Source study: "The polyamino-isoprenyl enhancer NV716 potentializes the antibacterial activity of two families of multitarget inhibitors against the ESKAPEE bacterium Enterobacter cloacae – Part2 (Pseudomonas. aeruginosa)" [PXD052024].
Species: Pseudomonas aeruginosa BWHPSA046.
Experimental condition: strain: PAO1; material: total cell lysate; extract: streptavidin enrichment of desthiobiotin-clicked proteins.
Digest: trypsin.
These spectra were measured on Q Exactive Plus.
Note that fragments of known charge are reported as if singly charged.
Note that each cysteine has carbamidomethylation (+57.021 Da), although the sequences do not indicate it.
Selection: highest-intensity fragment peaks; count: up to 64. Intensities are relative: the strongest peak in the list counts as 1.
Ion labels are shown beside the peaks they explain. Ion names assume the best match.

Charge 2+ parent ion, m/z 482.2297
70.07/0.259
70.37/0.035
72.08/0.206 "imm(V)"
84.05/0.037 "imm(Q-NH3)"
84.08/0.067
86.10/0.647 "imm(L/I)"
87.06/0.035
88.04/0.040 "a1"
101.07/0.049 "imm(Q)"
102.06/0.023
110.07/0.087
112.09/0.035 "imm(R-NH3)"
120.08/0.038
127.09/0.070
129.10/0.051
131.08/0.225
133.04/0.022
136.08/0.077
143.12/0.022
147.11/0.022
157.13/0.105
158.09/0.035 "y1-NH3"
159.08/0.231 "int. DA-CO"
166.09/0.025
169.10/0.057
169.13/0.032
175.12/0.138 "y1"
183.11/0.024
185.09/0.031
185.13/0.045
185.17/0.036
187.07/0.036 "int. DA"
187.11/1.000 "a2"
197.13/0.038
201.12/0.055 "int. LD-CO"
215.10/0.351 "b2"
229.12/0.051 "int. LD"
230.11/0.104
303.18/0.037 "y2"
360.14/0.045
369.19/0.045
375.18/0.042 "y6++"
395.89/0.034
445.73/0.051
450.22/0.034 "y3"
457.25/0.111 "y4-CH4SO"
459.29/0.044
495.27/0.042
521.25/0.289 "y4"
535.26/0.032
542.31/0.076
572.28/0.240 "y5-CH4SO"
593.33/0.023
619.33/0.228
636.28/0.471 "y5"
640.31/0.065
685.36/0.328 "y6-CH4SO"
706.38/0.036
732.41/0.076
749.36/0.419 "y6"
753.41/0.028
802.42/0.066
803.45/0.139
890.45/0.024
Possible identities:
1. DVLDAM(ox)QR, firm
Modified residues: oxidation on M6; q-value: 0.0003; From protein: Glycerol kinase 2 (glpK2, Q51390); Residues: 394-401